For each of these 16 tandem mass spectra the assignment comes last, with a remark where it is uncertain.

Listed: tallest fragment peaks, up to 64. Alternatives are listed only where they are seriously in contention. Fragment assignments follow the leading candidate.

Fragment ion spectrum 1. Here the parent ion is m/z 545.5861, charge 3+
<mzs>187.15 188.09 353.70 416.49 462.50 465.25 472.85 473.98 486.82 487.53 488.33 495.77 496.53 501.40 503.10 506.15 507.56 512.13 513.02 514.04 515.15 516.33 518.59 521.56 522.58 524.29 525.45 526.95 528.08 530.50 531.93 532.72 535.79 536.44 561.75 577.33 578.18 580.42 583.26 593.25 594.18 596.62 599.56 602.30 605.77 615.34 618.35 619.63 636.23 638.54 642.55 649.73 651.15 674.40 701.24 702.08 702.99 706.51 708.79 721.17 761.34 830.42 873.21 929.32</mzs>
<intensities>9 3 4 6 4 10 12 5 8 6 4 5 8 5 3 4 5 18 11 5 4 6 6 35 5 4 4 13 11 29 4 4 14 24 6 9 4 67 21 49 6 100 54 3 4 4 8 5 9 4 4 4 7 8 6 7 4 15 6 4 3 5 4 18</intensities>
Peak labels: 416.49 (b8-H3PO4^2) | 465.25 (b8^2) | 472.85 (b9-H3PO4^2) | 501.40 (b10-H3PO4^2) | 521.56 (b9^2) | 536.44 (y4) | 593.25 (y5) | 594.18 (y5 M+1) | 701.24 (b6) | 706.51 (y6) | 830.42 (b7) | 929.32 (b8)
Best candidate: KAS(ph)GNYEVLGPEYK, probability 75%; else KASGNY(ph)EVLGPEYK, probability 15%

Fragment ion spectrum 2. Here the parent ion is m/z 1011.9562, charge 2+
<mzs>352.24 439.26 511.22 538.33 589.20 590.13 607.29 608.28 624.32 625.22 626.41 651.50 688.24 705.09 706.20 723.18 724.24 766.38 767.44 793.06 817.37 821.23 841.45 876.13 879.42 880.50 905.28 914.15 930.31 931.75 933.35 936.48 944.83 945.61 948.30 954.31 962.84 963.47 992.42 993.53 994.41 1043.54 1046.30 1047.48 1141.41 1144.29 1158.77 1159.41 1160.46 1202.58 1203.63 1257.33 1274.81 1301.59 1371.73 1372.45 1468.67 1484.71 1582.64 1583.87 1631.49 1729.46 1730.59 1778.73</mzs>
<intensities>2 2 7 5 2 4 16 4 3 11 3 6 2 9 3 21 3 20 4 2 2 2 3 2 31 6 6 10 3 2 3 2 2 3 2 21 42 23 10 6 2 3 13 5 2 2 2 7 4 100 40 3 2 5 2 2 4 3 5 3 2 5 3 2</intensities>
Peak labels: 538.33 (y4) | 624.32 (b6-H3PO4) | 705.09 (b6-NH3) | 706.20 (b6-NH3 M+1) | 723.18 (b7-H3PO4) | 724.24 (b7-H3PO4 M+1) | 766.38 (y6) | 767.44 (y6 M+1) | 821.23 (b7) | 841.45 (y14^2) | 879.42 (y7) | 880.50 (y7 M+1) | 933.35 (b9-H3PO4) | 962.84 (precursor-H3PO4^2) | 992.42 (y8) | 993.53 (y8 M+1) | 1046.30 (b10-H3PO4) | 1047.48 (b10-H3PO4 M+1) | 1144.29 (b10) | 1159.41 (b11-H3PO4) | 1160.46 (b11-H3PO4 M+1) | 1202.58 (y10) | 1203.63 (y10 M+1) | 1257.33 (b11) | 1301.59 (y11) | 1372.45 (b12) | 1484.71 (y13-H3PO4) | 1582.64 (y13) | 1631.49 (b15-H3PO4) | 1729.46 (b15) | 1730.59 (b15 M+1) | 1778.73 (b16-H3PO4)
Best candidate: S(ph)SSVNS(ph)VPLILDIEDFK, probability 55%; else SSS(ph)VNS(ph)VPLILDIEDFK, probability 25%; else SS(ph)SVNS(ph)VPLILDIEDFK, probability 15%

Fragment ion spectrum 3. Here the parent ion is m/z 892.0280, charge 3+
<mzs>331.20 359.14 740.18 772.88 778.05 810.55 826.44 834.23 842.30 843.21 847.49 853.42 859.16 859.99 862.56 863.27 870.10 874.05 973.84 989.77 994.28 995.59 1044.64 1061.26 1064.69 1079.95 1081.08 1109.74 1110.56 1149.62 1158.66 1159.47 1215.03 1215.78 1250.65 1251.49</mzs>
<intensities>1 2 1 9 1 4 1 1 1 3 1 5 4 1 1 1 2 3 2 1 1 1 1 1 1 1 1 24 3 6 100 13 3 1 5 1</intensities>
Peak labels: 359.14 (b4) | 772.88 (y20^3) | 810.55 (y21^3) | 874.05 (y15^2) | 1109.74 (y20-H3PO4^2 or y19^2) | 1149.62 (y20-H2O^2) | 1158.66 (y20^2) | 1215.03 (y21^2) | 1250.65 (y22^2)
Best candidate: SSALPIETEYS(ph)GEAGEEKSES(ph)EGK, probability 20%; else SSALPIETEYSGEAGEEKS(ph)ES(ph)EGK, probability 20%; else SSALPIETEYS(ph)GEAGEEKS(ph)ESEGK, probability 20%; else SSALPIET(ph)EYSGEAGEEKSES(ph)EGK, probability 5%

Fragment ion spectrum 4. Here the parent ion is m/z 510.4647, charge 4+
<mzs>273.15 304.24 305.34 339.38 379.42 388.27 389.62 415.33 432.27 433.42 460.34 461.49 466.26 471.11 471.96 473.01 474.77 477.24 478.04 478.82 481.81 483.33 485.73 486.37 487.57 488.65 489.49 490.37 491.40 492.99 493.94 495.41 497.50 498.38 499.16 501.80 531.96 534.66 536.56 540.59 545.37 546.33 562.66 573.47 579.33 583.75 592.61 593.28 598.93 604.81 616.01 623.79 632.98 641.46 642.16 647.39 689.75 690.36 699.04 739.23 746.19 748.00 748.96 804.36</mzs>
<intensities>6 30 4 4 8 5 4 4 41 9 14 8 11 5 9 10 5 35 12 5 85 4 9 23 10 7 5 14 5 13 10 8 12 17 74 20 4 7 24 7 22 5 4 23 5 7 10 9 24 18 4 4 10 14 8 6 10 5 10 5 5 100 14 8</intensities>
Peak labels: 304.24 (y2) | 432.27 (y3) | 433.42 (y3 M+1) | 477.24 (b4-NH3) | 478.04 (b4-NH3 M+1) | 486.37 (precursor-H3PO4^4) | 499.16 (b12^3) | 545.37 (y4) | 546.33 (y4 M+1) | 604.81 (y14^3) | 632.98 (y10^2 or b10-H2O^2) | 690.36 (b11^2) | 699.04 (b12-H3PO4^2) | 748.00 (b12^2) | 804.36 (b13^2)
Best candidate: VQEHNS(ph)PRSS(ph)PDLQER, probability 70%; else VQEHNS(ph)PRS(ph)SPDLQER, probability 20%

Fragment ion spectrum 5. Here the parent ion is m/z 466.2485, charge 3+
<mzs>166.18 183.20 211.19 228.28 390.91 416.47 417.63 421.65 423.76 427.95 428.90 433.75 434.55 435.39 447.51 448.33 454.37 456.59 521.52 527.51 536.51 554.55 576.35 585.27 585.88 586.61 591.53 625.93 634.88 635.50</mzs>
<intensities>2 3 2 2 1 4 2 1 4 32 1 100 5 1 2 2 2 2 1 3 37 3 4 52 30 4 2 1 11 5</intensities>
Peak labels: 211.19 (b2-NH3) | 228.28 (b2) | 423.76 (y11^3) | 433.75 (precursor-H3PO4^3) | 536.51 (y10-H3PO4^2 or y9^2) | 576.35 (y10-H2O^2) | 585.27 (y10^2) | 634.88 (y11^2)
Best candidate: KVPS(ph)LSSLSSRR, probability 35%; else KVPSLSS(ph)LSSRR, probability 25%; else KVPSLS(ph)SLSSRR, probability 25%

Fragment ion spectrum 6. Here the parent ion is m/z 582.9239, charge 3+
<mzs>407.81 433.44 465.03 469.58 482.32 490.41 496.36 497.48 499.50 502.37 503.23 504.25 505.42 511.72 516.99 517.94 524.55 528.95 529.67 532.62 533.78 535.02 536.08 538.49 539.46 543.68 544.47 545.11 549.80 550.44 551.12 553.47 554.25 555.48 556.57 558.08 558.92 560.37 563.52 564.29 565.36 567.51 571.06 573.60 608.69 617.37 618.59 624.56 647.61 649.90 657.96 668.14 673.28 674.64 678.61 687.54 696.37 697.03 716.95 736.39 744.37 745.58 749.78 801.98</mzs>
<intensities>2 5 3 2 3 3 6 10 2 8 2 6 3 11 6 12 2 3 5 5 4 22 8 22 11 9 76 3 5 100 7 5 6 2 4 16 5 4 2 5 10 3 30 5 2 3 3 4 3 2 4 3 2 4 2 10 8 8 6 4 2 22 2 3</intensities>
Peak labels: 497.48 (y14^3) | 504.25 (y6) | 505.42 (y6 M+1) | 535.02 (y15^3) | 550.44 (precursor-H3PO4^3) | 617.37 (y7) | 696.37 (y14-H3PO4^2) | 745.58 (y14^2)
Best candidate: GSLGSTS(ph)HRS(ph)LAGAASK, probability 55%; else GSLGST(ph)SHRS(ph)LAGAASK, probability 20%; else GSLGS(ph)TSHRS(ph)LAGAASK, probability 10%; else GSLGST(ph)S(ph)HRSLAGAASK, probability 5%

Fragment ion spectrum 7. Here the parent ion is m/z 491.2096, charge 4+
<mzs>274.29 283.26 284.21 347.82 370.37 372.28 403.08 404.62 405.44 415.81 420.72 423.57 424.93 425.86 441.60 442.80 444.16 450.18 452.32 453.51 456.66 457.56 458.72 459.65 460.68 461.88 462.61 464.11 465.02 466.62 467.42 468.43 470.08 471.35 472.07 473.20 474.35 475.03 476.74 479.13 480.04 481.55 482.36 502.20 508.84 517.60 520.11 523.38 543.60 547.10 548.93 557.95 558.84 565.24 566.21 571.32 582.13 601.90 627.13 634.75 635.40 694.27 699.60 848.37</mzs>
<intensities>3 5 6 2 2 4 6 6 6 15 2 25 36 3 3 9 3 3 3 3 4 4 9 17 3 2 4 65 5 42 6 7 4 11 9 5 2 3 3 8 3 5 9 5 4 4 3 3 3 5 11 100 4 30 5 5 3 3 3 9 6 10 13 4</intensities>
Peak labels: 423.57 (b12^3) | 424.93 (y7^2) | 466.62 (precursor-H3PO4^4) | 508.84 (b10-H3PO4^2) | 548.93 (b10-H2O^2) | 557.95 (b10^2) | 565.24 (y4) | 566.21 (y4 M+1) | 634.75 (b12^2) | 694.27 (y5) | 699.60 (b13^2) | 848.37 (y7)
Best candidate: SHTTGHS(ph)VVQPGEC(cam)TER, probability 45%; else S(ph)HTTGHSVVQPGEC(cam)TER, probability 35%; else SHT(ph)TGHSVVQPGEC(cam)TER, probability 5%

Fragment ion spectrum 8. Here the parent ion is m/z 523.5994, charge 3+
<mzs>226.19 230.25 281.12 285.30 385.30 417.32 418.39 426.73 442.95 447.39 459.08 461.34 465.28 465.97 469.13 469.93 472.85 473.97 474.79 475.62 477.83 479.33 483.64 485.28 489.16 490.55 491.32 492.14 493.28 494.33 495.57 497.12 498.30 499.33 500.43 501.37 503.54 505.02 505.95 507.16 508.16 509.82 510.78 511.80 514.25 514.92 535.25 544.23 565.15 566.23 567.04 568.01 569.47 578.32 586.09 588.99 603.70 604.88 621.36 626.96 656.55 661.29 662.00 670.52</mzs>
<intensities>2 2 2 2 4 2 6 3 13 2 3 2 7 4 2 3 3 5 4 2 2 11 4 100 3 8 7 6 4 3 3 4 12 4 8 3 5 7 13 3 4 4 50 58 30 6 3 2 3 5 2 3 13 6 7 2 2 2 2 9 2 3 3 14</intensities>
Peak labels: 385.30 (y3) | 514.25 (y9^2) | 569.47 (y5) | 626.96 (y11^2) | 670.52 (y12^2)
Best candidate: QTSPKPPPS(ph)PSPLR, probability 90%; else QTSPKPPPSPS(ph)PLR, probability 5%

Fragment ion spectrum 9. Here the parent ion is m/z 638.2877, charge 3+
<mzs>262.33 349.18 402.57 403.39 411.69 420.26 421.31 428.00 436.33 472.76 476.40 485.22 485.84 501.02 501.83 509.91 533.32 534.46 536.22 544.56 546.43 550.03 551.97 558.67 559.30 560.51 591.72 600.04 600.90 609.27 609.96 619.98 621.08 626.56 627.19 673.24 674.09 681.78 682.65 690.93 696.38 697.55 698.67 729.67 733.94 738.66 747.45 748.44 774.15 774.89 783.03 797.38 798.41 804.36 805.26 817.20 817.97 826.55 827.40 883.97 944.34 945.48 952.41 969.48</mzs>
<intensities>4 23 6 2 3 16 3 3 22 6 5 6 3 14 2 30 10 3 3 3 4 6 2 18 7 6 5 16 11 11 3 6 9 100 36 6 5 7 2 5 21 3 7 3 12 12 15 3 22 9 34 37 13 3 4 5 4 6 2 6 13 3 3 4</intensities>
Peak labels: 349.18 (y3) | 411.69 (b7^2) | 420.26 (y4) | 421.31 (y4 M+1) | 436.33 (b8-H3PO4^2) | 472.76 (y8^2) | 485.22 (b8^2) | 509.91 (b9-H3PO4^2) | 533.32 (y5) | 534.46 (y5 M+1) | 546.43 (y9^2) | 558.67 (b9^2) | 609.27 (b10^2 or b6-H3PO4) | 690.93 (b11^2) | 696.38 (y6) | 697.55 (y6 M+1) | 733.94 (b13-H3PO4^2) | 747.45 (b12^2) | 774.15 (b13-H2O^2) | 783.03 (b13^2) | 797.38 (y7) | 798.41 (y7 M+1) | 804.36 (b7-H2O) | 805.26 (b7-NH3) | 826.55 (b14^2) | 944.34 (y8) | 945.48 (y8 M+1) | 952.41 (b8-NH3) | 969.48 (b8)
Best candidate: QRSS(ph)PADFFTYLASDK, probability 80%; else QRS(ph)SPADFFTYLASDK, probability 20%

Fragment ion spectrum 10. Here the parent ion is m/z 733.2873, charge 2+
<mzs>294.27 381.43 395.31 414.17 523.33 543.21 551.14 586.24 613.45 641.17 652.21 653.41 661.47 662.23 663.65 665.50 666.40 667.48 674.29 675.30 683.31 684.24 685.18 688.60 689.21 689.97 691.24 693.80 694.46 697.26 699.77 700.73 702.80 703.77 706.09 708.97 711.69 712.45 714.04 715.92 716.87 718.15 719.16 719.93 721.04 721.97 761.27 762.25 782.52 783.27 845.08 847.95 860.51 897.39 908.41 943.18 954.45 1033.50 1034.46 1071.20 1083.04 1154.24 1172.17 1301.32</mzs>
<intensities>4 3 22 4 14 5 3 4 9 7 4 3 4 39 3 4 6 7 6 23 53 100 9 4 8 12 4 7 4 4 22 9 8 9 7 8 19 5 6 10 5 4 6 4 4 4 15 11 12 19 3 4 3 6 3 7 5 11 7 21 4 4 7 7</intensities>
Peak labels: 294.27 (y2) | 395.31 (y3) | 523.33 (y4) | 684.24 (precursor-H3PO4^2) | 689.97 (y11^2) | 694.46 (y6-NH3) | 711.69 (y6) | 860.51 (y7-H2O) | 943.18 (b8) | 1071.20 (b9)
Best candidate: SSS(ph)VFS(ph)TSKTM(ox)K, probability 30%; else SS(ph)SVFS(ph)TSKTM(ox)K, probability 15%; else S(ph)SSVFS(ph)TSKTM(ox)K, probability 10%; else SS(ph)S(ph)VFSTSKTM(ox)K, probability 5%

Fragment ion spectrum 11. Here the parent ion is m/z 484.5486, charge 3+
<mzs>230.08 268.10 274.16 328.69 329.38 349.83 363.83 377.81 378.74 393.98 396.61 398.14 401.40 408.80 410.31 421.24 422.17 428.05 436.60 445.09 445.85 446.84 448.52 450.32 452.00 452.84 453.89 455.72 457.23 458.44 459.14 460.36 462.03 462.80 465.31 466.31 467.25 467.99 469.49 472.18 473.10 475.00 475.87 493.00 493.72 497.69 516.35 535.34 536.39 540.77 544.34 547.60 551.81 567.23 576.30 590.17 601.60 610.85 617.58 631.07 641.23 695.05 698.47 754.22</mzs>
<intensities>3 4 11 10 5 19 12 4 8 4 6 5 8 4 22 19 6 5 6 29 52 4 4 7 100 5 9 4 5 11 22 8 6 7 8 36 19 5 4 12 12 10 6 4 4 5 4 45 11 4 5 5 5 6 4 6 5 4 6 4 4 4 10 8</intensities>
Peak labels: 274.16 (y2) | 328.69 (b6-H3PO4^2) | 349.83 (y5^2) | 410.31 (b7-H3PO4^2) | 421.24 (y3) | 422.17 (y3 M+1) | 452.00 (precursor-H3PO4^3) | 459.14 (b7^2) | 535.34 (y4) | 536.39 (y4 M+1) | 540.77 (b9-H3PO4^2) | 641.23 (b5) | 698.47 (y5) | 754.22 (b6)
Best candidate: S(ph)DSRDLYNFVR, probability 55%; else SDS(ph)RDLYNFVR, probability 45%

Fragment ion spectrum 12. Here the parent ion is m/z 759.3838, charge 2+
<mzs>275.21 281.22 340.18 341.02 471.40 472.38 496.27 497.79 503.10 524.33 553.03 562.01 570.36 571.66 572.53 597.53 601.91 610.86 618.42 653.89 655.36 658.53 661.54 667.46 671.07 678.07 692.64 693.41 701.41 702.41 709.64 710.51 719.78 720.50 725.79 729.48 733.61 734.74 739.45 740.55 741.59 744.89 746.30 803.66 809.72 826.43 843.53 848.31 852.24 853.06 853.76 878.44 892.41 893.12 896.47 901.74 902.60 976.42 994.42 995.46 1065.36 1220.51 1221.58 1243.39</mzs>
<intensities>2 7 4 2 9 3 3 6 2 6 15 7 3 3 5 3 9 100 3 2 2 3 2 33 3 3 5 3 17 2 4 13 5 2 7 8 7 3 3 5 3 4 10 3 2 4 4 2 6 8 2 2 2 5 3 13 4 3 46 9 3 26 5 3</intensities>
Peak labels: 275.21 (y2) | 496.27 (a5) | 524.33 (b5) | 572.53 (y5) | 601.91 (y11-H2O^2) | 610.86 (y11^2) | 667.46 (y12^2) | 710.51 (precursor-H3PO4^2) | 739.45 (y6) | 826.43 (y7) | 848.31 (b9-H3PO4) | 896.47 (y9-H3PO4) | 976.42 (y9-H2O) | 994.42 (y9) | 995.46 (y9 M+1) | 1220.51 (y11) | 1221.58 (y11 M+1)
Best candidate: LALPEPASS(ph)PTVQK, probability 90%; else LALPEPAS(ph)SPTVQK, probability 5%

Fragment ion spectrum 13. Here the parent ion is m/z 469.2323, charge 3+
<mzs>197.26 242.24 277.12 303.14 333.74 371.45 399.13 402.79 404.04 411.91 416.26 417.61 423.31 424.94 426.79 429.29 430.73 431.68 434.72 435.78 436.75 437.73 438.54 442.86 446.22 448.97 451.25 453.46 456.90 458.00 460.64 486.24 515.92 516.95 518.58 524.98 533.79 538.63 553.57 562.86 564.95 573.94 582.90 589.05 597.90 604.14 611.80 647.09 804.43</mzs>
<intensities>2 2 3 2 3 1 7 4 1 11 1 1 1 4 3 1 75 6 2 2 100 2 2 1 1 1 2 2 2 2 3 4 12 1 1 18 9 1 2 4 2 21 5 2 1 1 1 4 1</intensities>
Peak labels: 242.24 (b2) | 277.12 (y4^2) | 333.74 (y5^2) | 411.91 (y7-H3PO4^2) | 436.75 (precursor-H3PO4^3) | 460.64 (y7^2) | 486.24 (b4) | 533.79 (y9-H3PO4^2) | 573.94 (y9-H2O^2) | 582.90 (y9^2) | 647.09 (y10^2)
Best candidate: IKEDSS(ph)LHLQR, probability 55%; else IKEDS(ph)SLHLQR, probability 40%

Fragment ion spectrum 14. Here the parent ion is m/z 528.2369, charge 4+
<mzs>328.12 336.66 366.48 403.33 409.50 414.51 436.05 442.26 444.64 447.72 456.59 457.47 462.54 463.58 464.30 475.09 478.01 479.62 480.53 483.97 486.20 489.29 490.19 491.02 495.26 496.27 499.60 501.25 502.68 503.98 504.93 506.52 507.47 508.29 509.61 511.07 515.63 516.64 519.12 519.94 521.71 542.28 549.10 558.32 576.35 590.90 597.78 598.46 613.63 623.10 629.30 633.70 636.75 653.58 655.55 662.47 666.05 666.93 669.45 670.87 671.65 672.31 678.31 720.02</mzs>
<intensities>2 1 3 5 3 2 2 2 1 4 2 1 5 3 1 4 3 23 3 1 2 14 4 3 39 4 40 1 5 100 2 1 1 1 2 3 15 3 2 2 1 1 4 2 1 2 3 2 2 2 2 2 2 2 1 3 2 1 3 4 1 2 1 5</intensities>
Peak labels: 503.98 (precursor-H3PO4^4)
Best candidate: NKS(ph)FDDEDS(ph)TRKPIAVK, probability 70%; else NKS(ph)FDDEDST(ph)RKPIAVK, probability 25%

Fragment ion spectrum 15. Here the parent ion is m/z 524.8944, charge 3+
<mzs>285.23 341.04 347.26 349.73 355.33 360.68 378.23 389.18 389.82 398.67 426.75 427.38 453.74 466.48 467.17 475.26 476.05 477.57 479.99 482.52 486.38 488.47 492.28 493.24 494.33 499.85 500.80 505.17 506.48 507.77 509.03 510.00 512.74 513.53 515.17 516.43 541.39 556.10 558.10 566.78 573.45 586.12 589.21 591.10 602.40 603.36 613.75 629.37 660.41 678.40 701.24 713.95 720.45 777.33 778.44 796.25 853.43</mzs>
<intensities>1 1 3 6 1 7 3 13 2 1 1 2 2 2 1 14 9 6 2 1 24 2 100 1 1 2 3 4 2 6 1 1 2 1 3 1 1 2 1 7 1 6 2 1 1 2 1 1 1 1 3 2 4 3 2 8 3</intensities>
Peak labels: 347.26 (y3) | 349.73 (b6-H3PO4^2) | 360.68 (y6^2) | 378.23 (b7-H3PO4^2) | 389.18 (y7^2) | 488.47 (y9-H3PO4^2) | 492.28 (precursor-H3PO4^3) | 720.45 (y6) | 777.33 (y7) | 778.44 (y7 M+1) | 796.25 (b6) | 853.43 (b7)
Best candidate: RQNTS(ph)EGPEFEAK, probability 60%; else RQNT(ph)SEGPEFEAK, probability 40%

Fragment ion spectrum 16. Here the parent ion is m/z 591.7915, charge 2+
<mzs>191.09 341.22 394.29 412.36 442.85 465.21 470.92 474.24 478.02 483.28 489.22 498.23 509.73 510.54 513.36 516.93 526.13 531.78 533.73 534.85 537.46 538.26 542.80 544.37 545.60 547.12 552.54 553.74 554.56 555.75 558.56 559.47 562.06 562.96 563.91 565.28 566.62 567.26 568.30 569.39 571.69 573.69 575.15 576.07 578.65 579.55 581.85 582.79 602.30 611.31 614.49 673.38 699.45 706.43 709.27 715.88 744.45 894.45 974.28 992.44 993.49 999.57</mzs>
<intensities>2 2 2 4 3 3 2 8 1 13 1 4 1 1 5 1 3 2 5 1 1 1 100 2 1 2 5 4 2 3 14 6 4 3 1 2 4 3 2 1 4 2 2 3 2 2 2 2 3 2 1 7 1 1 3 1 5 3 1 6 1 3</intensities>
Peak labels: 341.22 (b4-H3PO4) | 442.85 (y10-H3PO4^2) | 474.24 (y5) | 483.28 (b6-H3PO4) | 498.23 (b11-H3PO4^2) | 542.80 (precursor-H3PO4^2) | 582.79 (precursor-H2O^2) | 602.30 (y6) | 611.31 (b7-H3PO4) | 673.38 (y7) | 709.27 (b7) | 744.45 (y8) | 894.45 (b10-H3PO4) | 992.44 (b10) | 993.49 (b10 M+1)
Best candidate: LSS(ph)AAAKPSVTA, probability 70%; else LS(ph)SAAAKPSVTA, probability 30%

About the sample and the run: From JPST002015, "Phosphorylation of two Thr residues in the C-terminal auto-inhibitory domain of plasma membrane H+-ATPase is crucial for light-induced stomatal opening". Species of origin: Arabidopsis thaliana. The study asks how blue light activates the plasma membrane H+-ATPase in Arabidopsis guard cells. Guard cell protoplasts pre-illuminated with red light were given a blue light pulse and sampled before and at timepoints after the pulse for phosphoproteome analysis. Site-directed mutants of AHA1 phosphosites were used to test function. The protein sample was treated with trypsin for digestion. Run on LTQ Orbitrap. MS2 resolution: low (0.5 m/z tolerance).